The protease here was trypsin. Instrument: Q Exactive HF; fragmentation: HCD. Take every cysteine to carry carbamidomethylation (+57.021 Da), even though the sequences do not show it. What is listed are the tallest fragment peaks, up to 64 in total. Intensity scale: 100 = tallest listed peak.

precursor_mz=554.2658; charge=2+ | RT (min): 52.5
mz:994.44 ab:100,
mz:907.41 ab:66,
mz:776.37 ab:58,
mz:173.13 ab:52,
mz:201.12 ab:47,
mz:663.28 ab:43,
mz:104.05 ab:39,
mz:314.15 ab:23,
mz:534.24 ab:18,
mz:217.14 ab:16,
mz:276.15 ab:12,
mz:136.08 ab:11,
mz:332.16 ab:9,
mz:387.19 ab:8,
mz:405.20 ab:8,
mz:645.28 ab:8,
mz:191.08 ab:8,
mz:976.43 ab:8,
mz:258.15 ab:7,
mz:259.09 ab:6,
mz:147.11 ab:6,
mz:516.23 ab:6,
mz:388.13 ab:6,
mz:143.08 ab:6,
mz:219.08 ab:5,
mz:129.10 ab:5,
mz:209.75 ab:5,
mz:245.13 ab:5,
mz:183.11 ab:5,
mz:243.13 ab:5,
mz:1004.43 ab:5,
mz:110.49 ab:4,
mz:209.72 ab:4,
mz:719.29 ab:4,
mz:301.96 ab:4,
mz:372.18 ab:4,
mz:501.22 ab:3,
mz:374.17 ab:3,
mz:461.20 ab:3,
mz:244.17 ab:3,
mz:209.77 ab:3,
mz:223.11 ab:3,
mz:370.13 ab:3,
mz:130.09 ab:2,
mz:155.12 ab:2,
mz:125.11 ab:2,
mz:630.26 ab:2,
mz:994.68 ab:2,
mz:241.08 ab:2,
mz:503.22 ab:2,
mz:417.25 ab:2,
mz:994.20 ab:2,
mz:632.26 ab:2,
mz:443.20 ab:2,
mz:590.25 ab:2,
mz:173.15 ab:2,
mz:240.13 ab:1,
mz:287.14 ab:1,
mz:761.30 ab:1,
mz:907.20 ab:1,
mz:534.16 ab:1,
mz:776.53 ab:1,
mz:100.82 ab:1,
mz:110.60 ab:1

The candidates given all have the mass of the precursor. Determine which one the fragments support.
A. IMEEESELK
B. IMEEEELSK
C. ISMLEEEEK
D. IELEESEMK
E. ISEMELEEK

C fits best. Ion types: b and y; matched: 7 for A, 7 for B, 10 for C, 3 for D and 8 for E.

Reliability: 0.99
Fragment annotation: 104.05 = imm M, 129.10 = y1-H2O, 130.09 = y1-NH3, 147.11 = y1, 173.13 = a2, 183.11 = b2-H2O, 191.08 = internal SM-CO, 201.12 = b2, 217.14 = internal ML-CO, 219.08 = internal SM, 241.08 = internal EE-H2O, 243.13 = internal LE, 245.13 = internal ML, 258.15 = y2-H2O, 259.09 = internal EE, 276.15 = y2, 314.15 = b3-H2O, 332.16 = b3, 370.13 = internal EEE-H2O, 372.18 = internal LEE, 374.17 = internal MLE, 387.19 = y3-H2O, 388.13 = internal EEE, 405.20 = y3, 461.20 = internal SMLE, 501.22 = internal LEEE, 503.22 = internal MLEE, 516.23 = y4-H2O, 534.24 = y4, 645.28 = y5-H2O, 663.28 = y5, 776.37 = y6, 907.41 = y7, 976.43 = y8-H2O, 994.44 = y8